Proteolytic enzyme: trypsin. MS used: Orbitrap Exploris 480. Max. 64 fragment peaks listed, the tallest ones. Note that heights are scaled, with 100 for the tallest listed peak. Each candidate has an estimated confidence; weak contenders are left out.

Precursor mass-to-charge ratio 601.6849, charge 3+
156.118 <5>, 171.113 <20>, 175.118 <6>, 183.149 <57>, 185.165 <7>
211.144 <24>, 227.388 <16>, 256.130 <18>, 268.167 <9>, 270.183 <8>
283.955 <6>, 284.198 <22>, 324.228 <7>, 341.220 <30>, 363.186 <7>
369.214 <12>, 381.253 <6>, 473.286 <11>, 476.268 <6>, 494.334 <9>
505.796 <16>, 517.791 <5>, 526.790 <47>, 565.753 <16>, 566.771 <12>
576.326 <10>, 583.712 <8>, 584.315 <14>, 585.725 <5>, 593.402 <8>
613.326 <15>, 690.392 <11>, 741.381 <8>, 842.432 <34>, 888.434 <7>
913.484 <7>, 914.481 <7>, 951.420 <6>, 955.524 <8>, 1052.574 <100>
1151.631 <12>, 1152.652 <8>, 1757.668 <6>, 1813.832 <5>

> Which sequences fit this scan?
TGPIIGIVPITQHLSEK
Estimated confidence: 0.99

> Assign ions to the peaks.
1052.574 -> y9 | 183.149 -> PI-CO internal | 526.790 -> y9++ | 842.432 -> y7 | 341.220 -> a4 | 211.144 -> PI internal | 284.198 -> IIG internal | 171.113 -> IG internal | 256.130 -> b3 | 613.326 -> y5 | 369.214 -> b4 | 1151.631 -> y10 | 690.392 -> PITQHL internal | 576.326 -> y10++ | 268.167 -> GPI internal | 494.334 -> PIIGI internal | 593.402 -> PIIGIV internal | 955.524 -> y8 | 741.381 -> y6 | 324.228 -> PII internal | 363.186 -> y3 | 476.268 -> y4 | 517.791 -> y9-H2O++

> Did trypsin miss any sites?
Zero missed sites.

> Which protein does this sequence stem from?
Cys-tRNA(Pro)/Cys-tRNA(Cys) deacylase (SPD_0871, A0A0H2ZNK1), residues 55 to 71.